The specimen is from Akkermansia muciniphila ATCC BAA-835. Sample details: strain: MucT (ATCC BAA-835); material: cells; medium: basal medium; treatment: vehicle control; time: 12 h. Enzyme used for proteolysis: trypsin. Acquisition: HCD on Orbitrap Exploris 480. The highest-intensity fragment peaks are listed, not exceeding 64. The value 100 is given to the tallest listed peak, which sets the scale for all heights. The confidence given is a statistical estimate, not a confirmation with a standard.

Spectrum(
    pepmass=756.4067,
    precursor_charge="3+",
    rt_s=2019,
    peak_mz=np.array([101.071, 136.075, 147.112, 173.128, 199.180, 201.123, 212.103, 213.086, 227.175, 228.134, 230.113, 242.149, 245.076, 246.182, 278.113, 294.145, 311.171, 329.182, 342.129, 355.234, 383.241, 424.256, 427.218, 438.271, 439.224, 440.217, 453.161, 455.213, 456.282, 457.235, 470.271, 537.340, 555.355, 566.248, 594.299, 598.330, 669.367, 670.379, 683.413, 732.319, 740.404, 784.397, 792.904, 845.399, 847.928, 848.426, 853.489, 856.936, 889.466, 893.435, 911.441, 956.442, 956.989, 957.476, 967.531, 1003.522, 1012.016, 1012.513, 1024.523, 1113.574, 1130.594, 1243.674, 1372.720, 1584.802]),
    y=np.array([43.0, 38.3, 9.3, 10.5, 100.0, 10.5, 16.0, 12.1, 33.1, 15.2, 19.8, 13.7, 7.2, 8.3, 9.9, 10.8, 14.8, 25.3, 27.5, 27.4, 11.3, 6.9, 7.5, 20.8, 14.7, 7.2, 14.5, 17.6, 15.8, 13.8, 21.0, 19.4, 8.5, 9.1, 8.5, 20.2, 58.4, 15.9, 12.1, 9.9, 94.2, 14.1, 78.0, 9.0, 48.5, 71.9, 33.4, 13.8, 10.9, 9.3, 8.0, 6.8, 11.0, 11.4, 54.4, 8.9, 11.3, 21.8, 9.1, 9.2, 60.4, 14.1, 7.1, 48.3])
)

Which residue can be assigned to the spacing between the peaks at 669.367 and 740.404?
The residue matching the gap of 71.037 is alanine (A), residue mass 71.037.

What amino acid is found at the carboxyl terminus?
K = lysine.

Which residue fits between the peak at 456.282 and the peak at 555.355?
The gap equals 99.073 and corresponds to valine (V), which has a residue mass of 99.068.

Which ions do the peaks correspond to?
147.112 is y1 +K, 246.182 is y2 +V, 383.241 is y3 +H, 470.271 is y4 +S, 598.330 is y5 +Q, 669.367 is y6 +A, 740.404 is y7 +A, 853.489 is y8 +L, 967.531 is y9 +N, 1130.594 is y10 +Y, 1243.674 is y11 +I, 1372.720 is y12 +E, 1584.802 is y14 +PD, 792.904 is y14^2, 856.936 is y15^2 +Q, 956.989 is y17^2 +TV, 227.175 is b2 +II, 355.234 is b3 +Q, 456.282 is b4 +T, 555.355 is b5 +V, 683.413 is b6 +Q, 1024.523 is b9 +PDE, 1113.574 is y10-NH3, 784.397 is y14-NH3^2, 847.928 is y15-H2O^2, 848.426 is y15-NH3^2, 1012.016 is y18-H2O^2, 1012.513 is y18-NH3^2, 438.271 is b4-H2O, 537.340 is b5-H2O, 199.180 is a2, 173.128 is internal TV-CO, 201.123 is internal TV, 212.103 is internal QT-H2O, 213.086 is internal PD, 228.134 is internal VQ, 230.113 is internal QT, 242.149 is internal IQ, 245.076 is internal DE, 278.113 is internal YN, 311.171 is internal QTV-H2O, 329.182 is internal QTV, 342.129 is internal PDE, 440.217 is internal VQPD, 455.213 is internal PDEI, 732.319 is internal PDEIYN, 101.071 is imm(Q), 136.075 is imm(Y)

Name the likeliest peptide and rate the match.
#1 IIQTVQPDEIYNLAAQSHVK 99%

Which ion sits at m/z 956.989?
At m/z 956.989: y17^2, corresponding to the last 17 residues (TVQPDEIYNLAAQSHVK), charge 2+.